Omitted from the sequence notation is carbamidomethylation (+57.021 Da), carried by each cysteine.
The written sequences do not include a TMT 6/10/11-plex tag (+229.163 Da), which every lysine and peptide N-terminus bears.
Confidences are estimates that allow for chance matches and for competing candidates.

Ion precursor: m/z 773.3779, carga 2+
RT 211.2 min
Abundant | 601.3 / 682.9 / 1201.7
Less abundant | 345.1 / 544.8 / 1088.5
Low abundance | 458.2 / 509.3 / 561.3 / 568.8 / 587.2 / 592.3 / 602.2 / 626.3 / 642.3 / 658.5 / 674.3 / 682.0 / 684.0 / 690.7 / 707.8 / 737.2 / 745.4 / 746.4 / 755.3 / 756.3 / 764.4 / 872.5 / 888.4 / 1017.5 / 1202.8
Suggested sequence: DTDIVDEAIYY (high, 99%)
Molecular formula: C67[13C]4H105N12[15N]O25; Mass error: -2.4 ppm; Cleavages seen: 5 of 10; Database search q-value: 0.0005
Interpreted peaks: y10 or b9 1201.7, y2 or b1 345.1, b8 1088.5, b4 674.3, precursor-H2O++ 764.4, b7 1017.5, y3 458.2, a5 745.4, b6 888.4, b3 561.3

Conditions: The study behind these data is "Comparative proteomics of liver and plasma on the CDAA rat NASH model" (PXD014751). Source species: Rattus norvegicus. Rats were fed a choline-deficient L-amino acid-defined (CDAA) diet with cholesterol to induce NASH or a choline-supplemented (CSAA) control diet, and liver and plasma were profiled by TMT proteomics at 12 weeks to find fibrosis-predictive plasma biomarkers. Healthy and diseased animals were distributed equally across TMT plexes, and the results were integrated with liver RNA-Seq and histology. Conditions of this sample: strain: Han Wistar (RjHan:WI); time: 12 weeks on diet; diet: CDAA and CSAA animals mixed in one TMT plex. The enzyme used for digestion was trypsin. Run on Orbitrap Fusion Lumos, fragmented with CID. Fragments were measured at unit resolution, so match them within 0.5 m/z.